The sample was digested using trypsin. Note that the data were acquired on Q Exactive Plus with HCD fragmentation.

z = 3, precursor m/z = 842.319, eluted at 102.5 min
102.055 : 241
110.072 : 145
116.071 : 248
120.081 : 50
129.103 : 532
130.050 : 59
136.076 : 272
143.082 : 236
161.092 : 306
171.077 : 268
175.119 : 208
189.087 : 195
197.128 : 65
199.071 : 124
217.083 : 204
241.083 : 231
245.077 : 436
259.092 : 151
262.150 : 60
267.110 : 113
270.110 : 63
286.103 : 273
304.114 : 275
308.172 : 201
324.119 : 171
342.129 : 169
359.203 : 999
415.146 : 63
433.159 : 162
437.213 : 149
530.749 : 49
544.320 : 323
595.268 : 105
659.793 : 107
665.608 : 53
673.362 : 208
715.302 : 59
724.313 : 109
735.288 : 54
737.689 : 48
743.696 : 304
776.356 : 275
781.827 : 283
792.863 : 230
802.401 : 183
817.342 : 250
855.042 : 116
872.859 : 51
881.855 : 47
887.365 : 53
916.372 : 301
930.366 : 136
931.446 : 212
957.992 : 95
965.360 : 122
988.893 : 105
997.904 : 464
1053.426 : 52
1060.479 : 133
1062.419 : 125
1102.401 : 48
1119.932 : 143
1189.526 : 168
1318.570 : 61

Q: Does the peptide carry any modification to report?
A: Yes, it has phosphorylation on S6.

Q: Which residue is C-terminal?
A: R, arginine.

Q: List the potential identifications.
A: STDEYS(ph)EADEEEEEEEGKPSR
ID confidence: firm, 99%
Alternatives: none

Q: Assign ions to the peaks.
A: imm(E) at 102.055, imm(Y) at 136.076, a2 at 161.092, b2-18 at 171.077, y1 at 175.119, b2 at 189.087, int. TD-18 at 199.071, int. TD at 217.083, int. EE-18 at 241.083, int. DE at 245.077, int. EE at 259.092, y2 at 262.150, b3-18 at 286.103, b3 at 304.114, y3 at 359.203, b4-18 at 415.146, b4 at 433.159, y9^2 at 530.749, y5 at 544.320, y10^2 at 595.268, y11^2 at 659.793, y6 at 673.362, y12-18^2 at 715.302, y12^2 at 724.313, y13^2 at 781.827, y7 at 802.401, y14^2 at 817.342, y15-18^2 at 872.859, y15^2 at 881.855, y16-98^2 at 916.372, y8 at 931.446, y16^2 at 965.360, y17-98^2 at 997.904, y9 at 1060.479, y18-98^2 at 1062.419, y18-18^2 at 1102.401, y19-98^2 at 1119.932, y10 at 1189.526, y11 at 1318.570

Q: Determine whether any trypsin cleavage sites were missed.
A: It has none.

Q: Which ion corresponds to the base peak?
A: The peak at m/z 359.203 comes from y3, that is, the last 3 residues (PSR), charge 1+.

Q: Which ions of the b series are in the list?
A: b2, b3 and b4.

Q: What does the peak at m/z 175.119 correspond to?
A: mz=175.119; ion=y1; description=the last residue (R), charge 1+